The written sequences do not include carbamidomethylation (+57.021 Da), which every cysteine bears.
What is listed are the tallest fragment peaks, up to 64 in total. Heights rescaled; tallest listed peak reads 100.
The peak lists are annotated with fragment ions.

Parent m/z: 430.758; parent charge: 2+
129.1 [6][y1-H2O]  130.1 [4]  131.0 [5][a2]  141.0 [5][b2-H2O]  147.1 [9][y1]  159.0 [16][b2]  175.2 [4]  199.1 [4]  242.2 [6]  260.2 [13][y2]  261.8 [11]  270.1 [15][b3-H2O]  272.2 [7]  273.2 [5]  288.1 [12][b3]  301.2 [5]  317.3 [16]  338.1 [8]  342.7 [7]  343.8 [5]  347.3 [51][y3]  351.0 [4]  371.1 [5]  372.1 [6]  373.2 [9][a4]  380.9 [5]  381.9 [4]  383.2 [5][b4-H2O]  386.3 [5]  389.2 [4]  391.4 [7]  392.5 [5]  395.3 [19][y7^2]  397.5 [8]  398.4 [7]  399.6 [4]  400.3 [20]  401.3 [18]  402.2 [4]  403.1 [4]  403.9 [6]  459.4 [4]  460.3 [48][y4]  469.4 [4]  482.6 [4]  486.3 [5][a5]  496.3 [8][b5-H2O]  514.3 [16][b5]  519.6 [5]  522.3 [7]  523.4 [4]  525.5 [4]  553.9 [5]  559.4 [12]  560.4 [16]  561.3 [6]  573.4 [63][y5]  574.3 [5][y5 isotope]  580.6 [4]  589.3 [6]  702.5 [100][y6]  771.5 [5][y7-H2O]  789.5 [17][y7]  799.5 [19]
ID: ASEILSLK
Estimated confidence: near certain
Molecular formula: C38H69N9O13; Share of listed intensity explained: 59%; Backbone bonds with an ion: 7 of 7; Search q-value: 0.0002

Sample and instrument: Organisms in this study: Mus musculus and Rattus norvegicus. Experimental condition: material: brain membrane fraction; treatment: affinity purification with anti-NRX1A; method: Orbitrap Elite, CID top10. Protease for the digest: trypsin. Fragmentation = CID. Fragment tolerance: 0.5 m/z.